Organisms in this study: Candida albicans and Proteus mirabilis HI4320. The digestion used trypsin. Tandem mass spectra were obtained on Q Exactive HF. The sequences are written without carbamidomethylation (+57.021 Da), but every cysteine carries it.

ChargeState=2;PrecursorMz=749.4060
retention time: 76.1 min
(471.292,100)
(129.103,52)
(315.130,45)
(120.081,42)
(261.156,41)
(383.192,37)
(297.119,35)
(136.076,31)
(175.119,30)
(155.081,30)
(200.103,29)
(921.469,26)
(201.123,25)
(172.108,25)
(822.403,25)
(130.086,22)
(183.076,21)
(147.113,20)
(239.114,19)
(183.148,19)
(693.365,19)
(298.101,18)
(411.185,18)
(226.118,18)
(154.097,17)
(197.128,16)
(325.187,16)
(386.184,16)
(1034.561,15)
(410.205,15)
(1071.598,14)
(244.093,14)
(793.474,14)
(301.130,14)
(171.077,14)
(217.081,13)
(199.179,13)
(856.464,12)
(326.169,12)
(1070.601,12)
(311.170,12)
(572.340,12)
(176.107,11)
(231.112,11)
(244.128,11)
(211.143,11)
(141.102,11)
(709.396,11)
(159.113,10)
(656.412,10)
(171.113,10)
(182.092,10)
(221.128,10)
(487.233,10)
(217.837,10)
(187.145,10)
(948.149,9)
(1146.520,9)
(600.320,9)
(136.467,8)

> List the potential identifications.
QADILTFHTPLNK
Match probability: 0.99

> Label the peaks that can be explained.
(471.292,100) y4
(129.103,52) y1-H2O
(315.130,45) b3
(120.081,42) imm. F
(261.156,41) y2
(383.192,37) n/a
(297.119,35) b3-H2O
(136.076,31) n/a
(175.119,30) n/a
(155.081,30) n/a
(200.103,29) b2
(921.469,26) n/a
(201.123,25) n/a
(172.108,25) a2
(822.403,25) n/a
(130.086,22) y1-NH3
(183.076,21) b2-NH3
(147.113,20) y1
(239.114,19) internal-HT
(183.148,19) internal-PL-CO
(693.365,19) n/a
(298.101,18) b3-NH3
(411.185,18) b4-NH3
(226.118,18) n/a
(154.097,17) n/a
(197.128,16) n/a
(325.187,16) internal-PLN
(386.184,16) internal-TFH
(1034.561,15) n/a
(410.205,15) b4-H2O
(1071.598,14) y9 iso1
(244.093,14) n/a
(793.474,14) n/a
(301.130,14) n/a
(171.077,14) n/a
(217.081,13) n/a
(199.179,13) n/a
(856.464,12) y7
(326.169,12) n/a
(1070.601,12) y9
(311.170,12) n/a
(572.340,12) y5
(176.107,11) n/a
(231.112,11) n/a
(244.128,11) y2-NH3
(211.143,11) internal-PL
(141.102,11) n/a
(709.396,11) y6
(159.113,10) n/a
(656.412,10) n/a
(171.113,10) n/a
(182.092,10) b2-H2O
(221.128,10) n/a
(487.233,10) internal-TFHT
(217.837,10) n/a
(187.145,10) n/a
(948.149,9) n/a
(1146.520,9) n/a
(600.320,9) n/a
(136.467,8) n/a

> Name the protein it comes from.
Erythronate-4-phosphate dehydrogenase (pdxB, B4EZF9, Proteus mirabilis), residues 167 to 179.

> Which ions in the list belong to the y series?
y1, y2, y4, y5, y6, y7 and y9.

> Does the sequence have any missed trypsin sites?
It has none.

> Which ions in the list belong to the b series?
b2 and b3.